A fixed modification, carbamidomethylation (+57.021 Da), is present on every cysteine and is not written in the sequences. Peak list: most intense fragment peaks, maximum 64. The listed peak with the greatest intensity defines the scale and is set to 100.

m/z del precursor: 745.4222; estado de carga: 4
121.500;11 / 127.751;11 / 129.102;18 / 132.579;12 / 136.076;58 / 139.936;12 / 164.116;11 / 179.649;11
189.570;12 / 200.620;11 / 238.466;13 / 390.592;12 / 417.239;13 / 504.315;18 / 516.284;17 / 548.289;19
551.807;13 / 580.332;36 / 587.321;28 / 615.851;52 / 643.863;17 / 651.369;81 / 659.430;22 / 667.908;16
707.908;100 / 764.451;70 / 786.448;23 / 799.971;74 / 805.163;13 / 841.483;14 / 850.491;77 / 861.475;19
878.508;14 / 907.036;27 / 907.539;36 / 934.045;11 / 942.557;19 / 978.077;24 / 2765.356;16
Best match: LVKYDELYAALTALLAAGSQLDTVRRK
Match confidence: secure
Other contenders: -
Modified residues: none; Calculated mass: 2977.6601 Da; Bond coverage: 13 of 26; Measured neutral mass: 2977.660 Da; Order taken from the database: L1-Y4, D5-L7, G18-D22, T23-K27
Annotation:
129.102  y1-H2O+
136.076  immonium Y
504.315  b4+
548.289  b9++
580.332  y10++
615.851  y11++
651.369  y12++
659.430  y5+
707.908  y13++
764.451  y14++
799.971  y15++
841.483  y16-H2O++
850.491  y16++
861.475  b7+
907.036  y17++
907.539  y17++ iso1
934.045  y18-NH3++
942.557  y18++
978.077  y19++

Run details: The peptides come from proteins digested with trypsin. Measured on Orbitrap Exploris 480 (HCD).